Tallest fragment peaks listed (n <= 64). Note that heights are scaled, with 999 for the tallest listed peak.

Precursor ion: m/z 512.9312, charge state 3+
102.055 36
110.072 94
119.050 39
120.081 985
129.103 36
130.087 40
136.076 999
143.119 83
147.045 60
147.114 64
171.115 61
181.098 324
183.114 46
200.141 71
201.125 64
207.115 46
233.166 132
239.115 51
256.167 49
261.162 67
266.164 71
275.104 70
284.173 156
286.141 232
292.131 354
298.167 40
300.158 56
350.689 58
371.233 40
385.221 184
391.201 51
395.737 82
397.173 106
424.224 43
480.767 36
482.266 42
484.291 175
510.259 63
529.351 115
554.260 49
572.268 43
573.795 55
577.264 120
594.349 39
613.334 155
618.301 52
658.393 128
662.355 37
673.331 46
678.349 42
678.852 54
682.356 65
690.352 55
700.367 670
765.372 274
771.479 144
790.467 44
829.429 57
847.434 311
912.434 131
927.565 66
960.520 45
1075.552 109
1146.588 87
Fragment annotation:
* 147.11 = y1
* 284.17 = y2
* 385.22 = y3
* 484.29 = y4
* 613.33 = y5
* 700.37 = y6
* 350.69 = y6^2
* 847.43 = y7
* 424.22 = y7^2
* 960.52 = y8
* 480.77 = y8^2
* 1075.55 = y9
* 1146.59 = y10
* 573.80 = y10^2
* 292.13 = b2
* 391.20 = b3
* 577.26 = b5
* 690.35 = b6
* 129.10 = y1-H2O
* 130.09 = y1-NH3
* 266.16 = y2-H2O
* 298.17 = y5-H2O^2
* 682.36 = y6-H2O
* 829.43 = y7-H2O
* 678.35 = y12-H2O^2
* 678.85 = y12-NH3^2
* 275.10 = b2-NH3
* 673.33 = b6-NH3
* 662.36 = a6
* 143.12 = int VA-CO
* 171.12 = int VA
* 183.11 = int VT-H2O
* 201.13 = int VT
* 233.17 = int LF-CO
* 239.12 = int TH
* 261.16 = int LF
* 286.14 = int VAD
* 300.16 = int ADL
* 102.06 = imm E
* 110.07 = imm H
* 120.08 = imm F
* 136.08 = imm Y
Proposed sequence: YQVADLFSEVTHK
ID confidence: 99%
Modified residues: none; Elemental formula: C70H105N17O22; Theoretical neutral mass: 1535.7620 Da; Precursor error: +6.3 ppm; Intensity explained: 76%; Source protein: (Fe-S)-binding protein (C3Y92_09480, A0A4P6HN49); Order not shown by the fragments: Y1-Q2
Further peaks fit a co-eluting peptide: VGVLEGILAR (2+, m/z 513.82): b3 256.17, y5 529.35, y6 658.39, y7 771.48, y9 927.57

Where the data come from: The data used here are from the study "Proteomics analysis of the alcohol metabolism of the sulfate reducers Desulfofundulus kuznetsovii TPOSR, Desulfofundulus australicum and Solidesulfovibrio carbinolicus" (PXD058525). Recorded for this sample: material: cells; genotype: wild type; treatment: electron donor: ethanol; dose: 20 mM; medium: sulfate basal medium with cobalt and vitamin B12; time: mid-exponential phase. Proteins were cut into peptides with trypsin. Recorded with HCD fragmentation (instrument: Orbitrap Exploris 480).